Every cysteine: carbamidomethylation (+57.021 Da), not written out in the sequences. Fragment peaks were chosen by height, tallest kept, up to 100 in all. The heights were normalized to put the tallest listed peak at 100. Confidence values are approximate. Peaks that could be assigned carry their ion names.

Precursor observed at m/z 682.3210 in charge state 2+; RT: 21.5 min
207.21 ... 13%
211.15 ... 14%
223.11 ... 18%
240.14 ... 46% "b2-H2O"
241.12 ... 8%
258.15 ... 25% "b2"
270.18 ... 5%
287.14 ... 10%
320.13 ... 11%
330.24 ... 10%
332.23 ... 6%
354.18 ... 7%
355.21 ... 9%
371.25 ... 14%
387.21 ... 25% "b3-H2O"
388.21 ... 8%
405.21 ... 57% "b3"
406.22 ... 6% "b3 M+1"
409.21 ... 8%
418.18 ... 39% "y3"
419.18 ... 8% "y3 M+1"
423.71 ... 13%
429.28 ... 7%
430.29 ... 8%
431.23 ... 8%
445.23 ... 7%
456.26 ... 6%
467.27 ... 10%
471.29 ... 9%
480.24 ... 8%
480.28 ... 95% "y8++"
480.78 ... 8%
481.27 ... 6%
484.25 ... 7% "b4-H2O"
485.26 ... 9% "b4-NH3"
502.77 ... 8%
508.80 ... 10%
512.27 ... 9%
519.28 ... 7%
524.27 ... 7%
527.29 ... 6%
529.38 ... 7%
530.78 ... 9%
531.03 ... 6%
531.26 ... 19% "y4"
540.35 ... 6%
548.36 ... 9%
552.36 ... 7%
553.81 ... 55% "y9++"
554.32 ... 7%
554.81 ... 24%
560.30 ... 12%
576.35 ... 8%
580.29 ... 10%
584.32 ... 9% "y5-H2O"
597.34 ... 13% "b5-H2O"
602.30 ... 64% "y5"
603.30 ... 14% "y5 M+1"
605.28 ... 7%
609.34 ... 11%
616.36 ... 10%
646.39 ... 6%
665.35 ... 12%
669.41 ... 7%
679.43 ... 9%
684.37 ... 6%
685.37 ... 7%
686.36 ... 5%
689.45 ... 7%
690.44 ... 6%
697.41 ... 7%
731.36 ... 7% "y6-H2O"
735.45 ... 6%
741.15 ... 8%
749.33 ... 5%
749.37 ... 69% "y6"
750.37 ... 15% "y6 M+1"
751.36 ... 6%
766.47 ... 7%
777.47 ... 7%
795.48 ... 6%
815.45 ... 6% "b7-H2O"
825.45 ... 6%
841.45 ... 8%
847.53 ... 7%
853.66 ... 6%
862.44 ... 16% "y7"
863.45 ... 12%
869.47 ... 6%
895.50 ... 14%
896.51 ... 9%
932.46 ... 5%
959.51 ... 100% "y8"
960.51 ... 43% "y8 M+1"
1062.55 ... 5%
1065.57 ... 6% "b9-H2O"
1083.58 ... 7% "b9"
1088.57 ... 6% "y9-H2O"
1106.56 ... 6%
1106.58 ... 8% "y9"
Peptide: EQFPLFAIHDM(ox) - high, 99%
Calculated monoisotopic mass: 1362.6278 Da; Error: -0.3 ppm; Taxon: Saccharomyces cerevisiae; Peptide ends: one end was not made by the enzyme

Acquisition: Origin (species): Saccharomyces cerevisiae. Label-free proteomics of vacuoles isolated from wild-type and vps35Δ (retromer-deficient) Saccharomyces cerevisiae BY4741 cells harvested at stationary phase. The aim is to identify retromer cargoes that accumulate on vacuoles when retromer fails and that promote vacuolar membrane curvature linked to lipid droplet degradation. Experimental condition: strain: BY4741; material: isolated vacuoles; genotype: wild type; time: stationary phase. Proteins were digested with trypsin. MS2 resolution: low (0.5 m/z tolerance).